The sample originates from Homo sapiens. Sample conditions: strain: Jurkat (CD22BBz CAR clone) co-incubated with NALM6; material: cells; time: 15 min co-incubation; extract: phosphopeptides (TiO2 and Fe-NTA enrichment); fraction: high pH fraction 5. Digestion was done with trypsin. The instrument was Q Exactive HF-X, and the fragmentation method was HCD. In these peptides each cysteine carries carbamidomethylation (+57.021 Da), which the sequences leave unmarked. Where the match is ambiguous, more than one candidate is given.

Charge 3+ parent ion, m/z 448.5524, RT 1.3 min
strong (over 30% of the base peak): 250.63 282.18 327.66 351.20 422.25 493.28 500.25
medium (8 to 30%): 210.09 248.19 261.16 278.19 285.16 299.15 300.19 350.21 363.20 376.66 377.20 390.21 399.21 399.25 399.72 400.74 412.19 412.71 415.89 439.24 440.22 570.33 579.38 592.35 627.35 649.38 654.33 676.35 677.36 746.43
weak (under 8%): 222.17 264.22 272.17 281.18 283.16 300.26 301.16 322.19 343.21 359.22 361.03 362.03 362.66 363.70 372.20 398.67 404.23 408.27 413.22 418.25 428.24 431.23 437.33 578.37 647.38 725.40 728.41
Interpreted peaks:
278.19: y2 +PR[Label:13C(6)]
422.25: y4 +GS
493.28: y5 +A
592.35: y6 +V
649.38: y7 +G
746.43: y8 +P
300.19: b2 +HR[Label:13C(6)]
431.23: b3 +M
376.66: b6++ +S[Phospho]PG
261.16: y2-NH3
404.23: y4-H2O
728.41: y8-H2O
282.18: b2-H2O
283.16: b2-NH3
413.22: b3-H2O
500.25: b4-H3PO4
250.63: b4-H3PO4++
299.15: b5-H3PO4++
654.33: b6-H3PO4
327.66: b6-H3PO4++
377.20: b7-H3PO4++
415.89: prec-H3PO4+++
285.16: int GVAG
Hits:
#1 HR[Label:13C(6)]MS[Phospho]PGVAGSPR[Label:13C(6)]	99%
Mods: a heavy SILAC label on R2, phosphorylation on S4 and a heavy SILAC label on R12
Molecular formula: C39[13C]12H87N20O18PS
Monoisotopic mass: 1342.6368 Da
Mass error: -1.1 ppm
Explained intensity: 51%
Bond coverage: 8 of 11
Taxon: Homo sapiens